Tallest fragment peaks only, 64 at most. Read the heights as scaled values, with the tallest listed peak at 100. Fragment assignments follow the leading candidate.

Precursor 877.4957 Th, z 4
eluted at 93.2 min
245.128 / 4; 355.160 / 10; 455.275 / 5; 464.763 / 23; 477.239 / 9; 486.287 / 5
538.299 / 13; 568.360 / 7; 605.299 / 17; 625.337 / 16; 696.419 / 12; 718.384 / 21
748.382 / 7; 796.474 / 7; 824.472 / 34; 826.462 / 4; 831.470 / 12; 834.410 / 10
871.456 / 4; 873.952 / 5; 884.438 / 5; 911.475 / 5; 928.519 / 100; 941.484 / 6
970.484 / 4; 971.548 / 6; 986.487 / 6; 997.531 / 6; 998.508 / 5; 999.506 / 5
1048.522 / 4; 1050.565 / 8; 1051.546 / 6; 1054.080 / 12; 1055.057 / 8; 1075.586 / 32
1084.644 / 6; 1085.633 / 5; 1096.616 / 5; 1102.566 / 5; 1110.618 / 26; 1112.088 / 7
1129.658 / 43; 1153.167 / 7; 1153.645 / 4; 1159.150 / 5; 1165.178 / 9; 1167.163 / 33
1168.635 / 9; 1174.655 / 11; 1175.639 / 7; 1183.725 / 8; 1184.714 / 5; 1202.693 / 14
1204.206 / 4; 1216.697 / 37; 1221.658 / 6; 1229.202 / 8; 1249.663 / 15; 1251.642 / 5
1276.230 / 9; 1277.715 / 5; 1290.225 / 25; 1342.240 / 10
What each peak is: y4 (477.239) | y5 (605.299) | y6 (718.384) | y7 (831.470) | y8 (928.519) | y8 2+ (464.763) | y9 (1075.586) | y9 2+ (538.299) | y10 (1174.655) | y20 2+ (1129.658) | y21 2+ (1165.178) | y22 2+ (1229.202) | y24 2+ (1342.240) | b4 (455.275) | b5 (568.360) | b6 (696.419) | b7 (824.472) | b9 (1050.565) | b11 (1249.663) | b11 2+ (625.337) | b18 2+ (997.531) | b19 2+ (1054.080) | b20 2+ (1110.618) | b21 2+ (1167.163) | b22 2+ (1216.697) | b23 2+ (1290.225) | y2-NH3 (245.128) | a7 (796.474) | internal QPE (355.160)
Rank 1: RQGLLQQPEQAPFTSRVGLLLVFPLIQSQSR
Confidence: 99%
Next best: none
Calculated monoisotopic mass: 3505.9522 Da | Mass error: +0.4 ppm | Explained intensity: 73% | Bonds covered: 17 of 30 | Taxon: Mus musculus | Order taken from the database: R1-L4, P8-E9, P12-G18, S28-R31

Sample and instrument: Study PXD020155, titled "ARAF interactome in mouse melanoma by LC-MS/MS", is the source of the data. The sample was prepared from Mus musculus. Sample conditions: strain: NRAS-mutated mouse melanoma cells; material: cultured melanoma cells; medium: HAM F-12 with 10% fetal bovine serum; extract: anti-ARAF immunoprecipitation, on-bead tryptic digest. Cleaved with trypsin. Instrument and fragmentation method: Q Exactive HF-X, HCD.